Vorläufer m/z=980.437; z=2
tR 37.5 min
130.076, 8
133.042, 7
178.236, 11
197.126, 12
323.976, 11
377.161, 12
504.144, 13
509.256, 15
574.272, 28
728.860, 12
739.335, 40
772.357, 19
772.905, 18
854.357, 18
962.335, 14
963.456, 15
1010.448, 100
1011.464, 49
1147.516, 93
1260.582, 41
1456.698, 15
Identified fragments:
- 509.26: y4
- 739.34: y6 +TE
- 854.36: y7 +D
- 1010.45: y9 +GV
- 1147.52: y10 +H
- 1260.58: y11 +L
- 1456.70: y13 +PV
- 728.86: y13²⁺
- 197.13: int(PV)
Top candidate: GEDDSPVLHGVDTEGYNR [0.90]
Modifications: none
Formula: C81H122N24O33
Backbone bonds with an ion: 7 of 17
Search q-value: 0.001
Neutral mass: 1958.859 Da
Order not fixed by the main ion series: G1-S5, P6-V7, G10-V11, T13-E14, G15-R18

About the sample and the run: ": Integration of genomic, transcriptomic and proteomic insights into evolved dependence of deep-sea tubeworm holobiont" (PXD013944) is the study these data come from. Metaproteomic profiling of the symbiont-bearing trophosome of a methane-seep tubeworm, integrated with symbiont genome and holobiont transcriptome data, to study host-symbiont interdependence. Trophosome tissue from three individuals served as replicates; there are no experimental treatment groups. Proteolytic enzyme: trypsin. The measurements were made on LTQ Orbitrap.